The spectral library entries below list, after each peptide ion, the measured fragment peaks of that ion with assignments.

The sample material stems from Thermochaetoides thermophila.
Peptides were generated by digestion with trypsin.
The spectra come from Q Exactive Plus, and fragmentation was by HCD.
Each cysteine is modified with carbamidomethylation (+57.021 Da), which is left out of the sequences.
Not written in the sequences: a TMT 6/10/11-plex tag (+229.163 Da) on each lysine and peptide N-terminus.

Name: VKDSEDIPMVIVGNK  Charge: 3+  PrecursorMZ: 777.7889
BEGIN PEAKS
moz: 173.462 | intensity: 4
moz: 173.472 | intensity: 4
moz: 201.105 | intensity: 5 | annotation: internal-PM-CO
moz: 229.100 | intensity: 13 | annotation: internal-PM
moz: 230.170 | intensity: 21 | annotation: tag ion
moz: 248.180 | intensity: 3
moz: 328.168 | intensity: 15 | annotation: internal-PMV
moz: 337.207 | intensity: 12
moz: 376.274 | intensity: 17 | annotation: y1
moz: 401.264 | intensity: 12 | annotation: b3^2
moz: 441.251 | intensity: 6 | annotation: internal-IPMV
moz: 447.311 | intensity: 12
moz: 490.318 | intensity: 11 | annotation: y2
moz: 509.302 | intensity: 4 | annotation: b5^2
moz: 547.339 | intensity: 63 | annotation: y3
moz: 566.312 | intensity: 5
moz: 566.815 | intensity: 100 | annotation: b6^2
moz: 576.354 | intensity: 8
moz: 609.360 | intensity: 5
moz: 614.306 | intensity: 5
moz: 623.357 | intensity: 48 | annotation: b7^2
moz: 646.407 | intensity: 54 | annotation: y4
moz: 649.889 | intensity: 3
moz: 650.388 | intensity: 4
moz: 664.351 | intensity: 4
moz: 671.884 | intensity: 28 | annotation: b8^2
moz: 673.407 | intensity: 60
moz: 687.844 | intensity: 6
moz: 716.356 | intensity: 5
moz: 723.409 | intensity: 4
moz: 723.909 | intensity: 6
moz: 737.405 | intensity: 39 | annotation: b9^2
moz: 744.444 | intensity: 6
moz: 757.874 | intensity: 10
moz: 759.491 | intensity: 37 | annotation: y5
moz: 763.421 | intensity: 18
moz: 766.879 | intensity: 20
moz: 772.079 | intensity: 7
moz: 773.441 | intensity: 5
moz: 786.938 | intensity: 21 | annotation: b10^2
moz: 787.439 | intensity: 31 | annotation: b10^2+i
moz: 792.407 | intensity: 8
moz: 801.523 | intensity: 4 | annotation: b3
moz: 823.420 | intensity: 15
moz: 843.480 | intensity: 8 | annotation: b11^2
moz: 843.983 | intensity: 10 | annotation: b11^2+i
moz: 858.560 | intensity: 16 | annotation: y6
moz: 887.942 | intensity: 13
moz: 932.521 | intensity: 3
moz: 938.462 | intensity: 5
moz: 986.969 | intensity: 5
moz: 989.602 | intensity: 8 | annotation: y7
moz: 995.477 | intensity: 5
moz: 995.980 | intensity: 52
moz: 1003.554 | intensity: 4
moz: 1045.514 | intensity: 7
moz: 1081.039 | intensity: 5
moz: 1086.653 | intensity: 24 | annotation: y8
moz: 1088.125 | intensity: 4
moz: 1089.127 | intensity: 6
moz: 1115.533 | intensity: 3
moz: 1132.623 | intensity: 33 | annotation: b6
moz: 1199.742 | intensity: 3 | annotation: y9
moz: 1245.706 | intensity: 19 | annotation: b7
END PEAKS
Estimated confidence: 99%